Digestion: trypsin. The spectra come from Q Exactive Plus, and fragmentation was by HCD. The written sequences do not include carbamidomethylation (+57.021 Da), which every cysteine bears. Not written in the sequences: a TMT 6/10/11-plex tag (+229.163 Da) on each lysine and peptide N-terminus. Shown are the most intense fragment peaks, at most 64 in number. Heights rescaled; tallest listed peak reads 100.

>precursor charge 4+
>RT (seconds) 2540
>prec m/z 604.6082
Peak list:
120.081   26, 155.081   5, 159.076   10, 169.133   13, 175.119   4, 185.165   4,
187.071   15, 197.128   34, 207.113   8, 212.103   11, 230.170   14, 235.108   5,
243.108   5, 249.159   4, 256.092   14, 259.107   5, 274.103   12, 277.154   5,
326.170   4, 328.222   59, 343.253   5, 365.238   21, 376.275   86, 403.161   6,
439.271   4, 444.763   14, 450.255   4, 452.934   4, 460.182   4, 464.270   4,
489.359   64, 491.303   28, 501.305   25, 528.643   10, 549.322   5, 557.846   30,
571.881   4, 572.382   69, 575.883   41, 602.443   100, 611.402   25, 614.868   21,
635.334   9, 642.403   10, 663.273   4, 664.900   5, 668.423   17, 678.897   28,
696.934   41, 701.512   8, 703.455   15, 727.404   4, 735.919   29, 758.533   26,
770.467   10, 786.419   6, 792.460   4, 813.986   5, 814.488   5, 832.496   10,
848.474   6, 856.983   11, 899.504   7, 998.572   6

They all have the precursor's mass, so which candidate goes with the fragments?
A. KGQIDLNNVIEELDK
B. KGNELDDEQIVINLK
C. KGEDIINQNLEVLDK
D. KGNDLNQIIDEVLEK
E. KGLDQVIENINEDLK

KGEDIINQNLEVLDK (C). Totals of matched b and y ions: 2 for A, 2 for B, 12 for C, 3 for D and 2 for E.

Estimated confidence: 99%
Assignments: 376.275 [y1], 557.846 [b6++], 735.919 [b9++], 491.303 [y2], 678.897 [b8++], 501.305 [b5++], 614.868 [b7++], 703.455 [y4], 444.763 [b4++], 230.170 [whole tag], 856.983 [b11++], 832.496 [y5], 848.474 [b11-NH3++], 814.488 [y5-H2O], 792.460 [b10++], 727.404 [b9-NH3++]